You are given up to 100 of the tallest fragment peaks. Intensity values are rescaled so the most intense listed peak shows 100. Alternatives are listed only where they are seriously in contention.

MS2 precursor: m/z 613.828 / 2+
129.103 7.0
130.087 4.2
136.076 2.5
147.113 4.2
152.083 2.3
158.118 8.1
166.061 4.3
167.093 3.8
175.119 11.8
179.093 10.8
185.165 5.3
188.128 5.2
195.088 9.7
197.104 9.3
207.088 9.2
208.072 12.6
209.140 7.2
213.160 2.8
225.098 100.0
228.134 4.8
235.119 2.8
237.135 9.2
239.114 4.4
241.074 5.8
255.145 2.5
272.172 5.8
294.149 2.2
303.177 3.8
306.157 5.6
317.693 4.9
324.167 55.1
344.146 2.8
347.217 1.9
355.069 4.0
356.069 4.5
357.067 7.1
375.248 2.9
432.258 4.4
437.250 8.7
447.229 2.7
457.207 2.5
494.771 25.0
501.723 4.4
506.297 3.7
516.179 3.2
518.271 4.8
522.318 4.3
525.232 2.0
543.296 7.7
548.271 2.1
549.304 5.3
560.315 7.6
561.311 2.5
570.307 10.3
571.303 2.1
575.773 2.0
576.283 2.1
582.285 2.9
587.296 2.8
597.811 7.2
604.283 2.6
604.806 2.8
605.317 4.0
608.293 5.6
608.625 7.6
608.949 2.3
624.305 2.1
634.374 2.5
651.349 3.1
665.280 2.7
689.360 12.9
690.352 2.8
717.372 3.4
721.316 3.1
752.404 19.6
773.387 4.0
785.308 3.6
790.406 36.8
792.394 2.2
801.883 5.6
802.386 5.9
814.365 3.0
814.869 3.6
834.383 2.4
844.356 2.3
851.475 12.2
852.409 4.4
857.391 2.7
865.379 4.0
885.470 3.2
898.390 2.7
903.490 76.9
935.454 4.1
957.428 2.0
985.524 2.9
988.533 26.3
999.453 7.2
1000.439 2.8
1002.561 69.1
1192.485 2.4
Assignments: y1 175.119; internal VL-CO 185.165; a2 197.104; b2-H2O 207.088; internal HV-CO 209.140; internal VL 213.160; b2 225.098; internal HV 237.135; b3-H2O 306.157; b3 324.167; y4 432.258; b4 437.250; y5 560.315; y10-H2O^2+ 561.311; y10^2+ 570.307; prec-NH3^2+ 605.317; y6 689.360; y7-NH3 773.387; y7 790.406; y8 903.490; y9-NH3 985.524; y9 1002.561
Candidate peptides:
  SHVLTEQSGLR	high, 99%
Mods: none
Calculated mass: 1225.6415 Da
Matched intensity: 54%
Taxon: Homo sapiens
Measured neutral mass: 1225.641 Da
Residues whose order the peaks leave open: S8-L10

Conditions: Sample species: Homo sapiens. Experimental condition: run type: fraction series; strain: HEK293; material: cells; dose: 250 µg peptide; fraction: 05. The peptides result from digestion with trypsin. For these spectra the fragmentation method was HCD.